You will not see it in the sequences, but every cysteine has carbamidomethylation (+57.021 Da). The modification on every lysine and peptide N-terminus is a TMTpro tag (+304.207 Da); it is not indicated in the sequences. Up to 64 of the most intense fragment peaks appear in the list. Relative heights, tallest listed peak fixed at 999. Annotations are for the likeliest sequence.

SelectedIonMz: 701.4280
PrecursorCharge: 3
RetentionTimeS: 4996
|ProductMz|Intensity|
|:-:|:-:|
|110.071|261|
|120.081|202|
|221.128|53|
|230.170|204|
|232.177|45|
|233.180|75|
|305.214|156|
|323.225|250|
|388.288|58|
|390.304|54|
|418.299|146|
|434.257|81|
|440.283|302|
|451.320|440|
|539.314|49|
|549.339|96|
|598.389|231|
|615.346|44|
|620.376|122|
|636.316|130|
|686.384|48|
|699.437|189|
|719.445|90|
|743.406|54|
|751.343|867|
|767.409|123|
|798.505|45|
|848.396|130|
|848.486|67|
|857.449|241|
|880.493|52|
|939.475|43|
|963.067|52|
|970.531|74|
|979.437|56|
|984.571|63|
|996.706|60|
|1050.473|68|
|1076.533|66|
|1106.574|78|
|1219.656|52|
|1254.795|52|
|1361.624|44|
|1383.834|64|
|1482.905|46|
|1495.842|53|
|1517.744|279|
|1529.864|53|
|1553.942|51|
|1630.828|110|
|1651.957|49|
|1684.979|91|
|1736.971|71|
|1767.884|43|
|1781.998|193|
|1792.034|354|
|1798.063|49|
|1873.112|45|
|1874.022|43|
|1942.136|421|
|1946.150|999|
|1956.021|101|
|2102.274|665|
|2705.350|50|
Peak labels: y(1)+ +K at 451.320, y(3)+ +LK at 996.706, y(5)+ +EE at 1254.795, y(6)+ +E at 1383.834, y(7)+ +V at 1482.905, y(8)+ +A at 1553.942, y(9)+ +M at 1684.979, b(1)+ +L at 418.299, b(2)+ +M at 549.339, b(3)+ +A at 620.376, b(4)+ +V at 719.445, b(5)+ +E at 848.486, b(7)+ +EE at 1106.574, b(8)+ +L at 1219.656, b(9)+ +K at 1651.957, a(1)+ at 390.304, precursor+ at 2102.274, whole tag at 305.214
Possible sequences:
1) LMAVEEELKK: 0.99
Modified residues: only the fixed ones; Mass error: -0.8 ppm; Explained intensity: 25%; Backbone bonds with an ion: 8 of 9; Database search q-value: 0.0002; Precursor neutral mass: 2101.262 Da; Residues the ladder does not order: none

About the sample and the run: Organism of origin: Rattus norvegicus. Experimental condition: material: hippocampus; time: young adult (8 weeks old at start); tmt mix: ethanol gavage and water gavage rats; fraction: 7. The peptides result from digestion with trypsin. The experiment used Q Exactive HF as its mass spectrometer.